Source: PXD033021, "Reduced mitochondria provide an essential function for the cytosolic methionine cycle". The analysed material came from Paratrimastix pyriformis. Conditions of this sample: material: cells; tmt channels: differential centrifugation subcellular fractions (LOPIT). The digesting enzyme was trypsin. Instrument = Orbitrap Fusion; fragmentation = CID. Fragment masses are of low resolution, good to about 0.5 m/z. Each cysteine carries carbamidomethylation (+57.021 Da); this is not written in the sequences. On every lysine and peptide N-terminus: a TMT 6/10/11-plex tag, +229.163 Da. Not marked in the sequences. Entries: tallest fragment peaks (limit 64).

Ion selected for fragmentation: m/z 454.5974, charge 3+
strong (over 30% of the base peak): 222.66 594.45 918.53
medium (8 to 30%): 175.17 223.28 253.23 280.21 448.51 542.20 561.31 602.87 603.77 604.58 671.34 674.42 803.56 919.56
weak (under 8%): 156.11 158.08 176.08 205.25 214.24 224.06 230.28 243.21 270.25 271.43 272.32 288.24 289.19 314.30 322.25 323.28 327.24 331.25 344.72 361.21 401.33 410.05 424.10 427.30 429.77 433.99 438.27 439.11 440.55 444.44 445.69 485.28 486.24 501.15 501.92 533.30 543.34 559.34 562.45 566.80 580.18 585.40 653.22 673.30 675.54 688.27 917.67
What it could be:
* MSILEDLRR - confident, 99%
Modified residues: only the fixed ones; Elemental formula: C55[13C]4H105N16[15N]O17S; Calculated monoisotopic mass: 1360.7700 Da; Cleavages seen: 7 of 8; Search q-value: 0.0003; Protein: rRNA-processing protein EFG1 (PAPYR_4074, A0ABQ8URK5); Location: 158-166; Order not shown by the fragments: S2-I3
Annotation:
  175.17 y1
  222.66 y3 2+
  280.21 y4 2+
  331.25 y2
  344.72 y5 2+
  361.21 b1
  401.33 y6 2+
  444.44 y3
  533.30 a3
  559.34 y4
  561.31 b3
  562.45 b3 M+1
  594.45 b8 2+
  671.34 y5-NH3
  674.42 b4
  675.54 b4 M+1
  803.56 b5
  918.53 b6
  919.56 b6 M+1